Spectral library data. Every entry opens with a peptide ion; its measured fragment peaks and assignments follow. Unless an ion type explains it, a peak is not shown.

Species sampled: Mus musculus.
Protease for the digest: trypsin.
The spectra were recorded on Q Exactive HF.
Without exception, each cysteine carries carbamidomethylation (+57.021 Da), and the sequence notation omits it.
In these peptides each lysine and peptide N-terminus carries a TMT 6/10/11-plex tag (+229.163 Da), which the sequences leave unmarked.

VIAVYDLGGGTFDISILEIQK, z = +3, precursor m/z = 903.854
120.081 <51> "immonium F";
136.076 <22> "immonium Y";
159.077 <8> "internal GT";
173.129 <6> "internal IS-CO";
183.113 <8> "internal IS-H2O";
185.129 <6> "internal IA";
198.088 <6> "internal GGT-H2O";
201.124 <10> "internal IS";
215.139 <8> "internal LE-CO";
216.098 <6> "internal GGT";
229.118 <6> "internal DL";
230.170 <100> "intact tag";
243.134 <7> "internal LE";
263.102 <9> "internal FD";
279.097 <8> "internal YD";
301.243 <7> "a1";
329.239 <20> "b1";
376.276 <82> "y1";
442.323 <17> "b2";
487.308 <10> "y2-NH3";
504.335 <36> "y2";
513.360 <43> "b3";
612.428 <47> "b4";
617.419 <23> "y3";
746.462 <20> "y4";
775.493 <11> "b5";
859.545 <15> "y5";
890.518 <66> "b6";
1003.603 <15> "b7";
1059.660 <8> "y7";
1060.623 <6> "b8";
1174.665 <6> "b10"
Confidence: very strong, 99%